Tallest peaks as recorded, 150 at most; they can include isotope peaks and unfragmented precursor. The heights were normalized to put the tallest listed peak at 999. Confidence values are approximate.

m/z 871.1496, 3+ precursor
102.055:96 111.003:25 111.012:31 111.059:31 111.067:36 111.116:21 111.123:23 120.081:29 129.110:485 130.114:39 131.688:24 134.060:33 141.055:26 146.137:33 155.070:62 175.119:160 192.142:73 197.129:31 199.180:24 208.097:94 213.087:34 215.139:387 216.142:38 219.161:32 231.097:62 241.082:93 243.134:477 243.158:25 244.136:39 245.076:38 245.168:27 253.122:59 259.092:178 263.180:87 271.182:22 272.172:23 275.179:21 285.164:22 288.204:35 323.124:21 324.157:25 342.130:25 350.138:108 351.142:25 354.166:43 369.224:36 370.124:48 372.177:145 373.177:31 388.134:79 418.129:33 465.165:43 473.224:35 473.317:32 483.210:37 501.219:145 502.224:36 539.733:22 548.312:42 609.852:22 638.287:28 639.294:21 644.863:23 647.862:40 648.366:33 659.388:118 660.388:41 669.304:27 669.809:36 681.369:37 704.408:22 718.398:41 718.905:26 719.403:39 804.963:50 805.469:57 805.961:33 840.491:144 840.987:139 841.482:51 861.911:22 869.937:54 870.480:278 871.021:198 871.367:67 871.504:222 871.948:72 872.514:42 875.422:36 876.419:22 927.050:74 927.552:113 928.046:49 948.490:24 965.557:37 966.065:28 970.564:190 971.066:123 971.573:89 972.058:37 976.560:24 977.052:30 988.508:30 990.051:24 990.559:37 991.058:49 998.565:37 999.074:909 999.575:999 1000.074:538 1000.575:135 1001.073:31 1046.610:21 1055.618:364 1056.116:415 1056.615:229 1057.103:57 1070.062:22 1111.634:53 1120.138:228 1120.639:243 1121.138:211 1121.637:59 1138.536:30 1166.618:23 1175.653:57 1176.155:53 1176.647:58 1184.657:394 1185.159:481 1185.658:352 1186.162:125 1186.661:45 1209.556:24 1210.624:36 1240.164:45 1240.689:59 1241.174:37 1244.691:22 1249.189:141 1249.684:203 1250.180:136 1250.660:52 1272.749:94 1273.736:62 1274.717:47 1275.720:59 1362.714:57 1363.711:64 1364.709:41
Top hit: none found
Neutral mass: 2610.427 Da

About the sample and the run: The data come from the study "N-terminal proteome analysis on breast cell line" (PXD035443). This one is from Homo sapiens. Conditions of this sample: material: cells; extract: N-terminal peptide enrichment; fraction: high-pH reversed-phase fraction 04. Proteins were digested with trypsin. MS instrument: Q Exactive | fragmentation: HCD.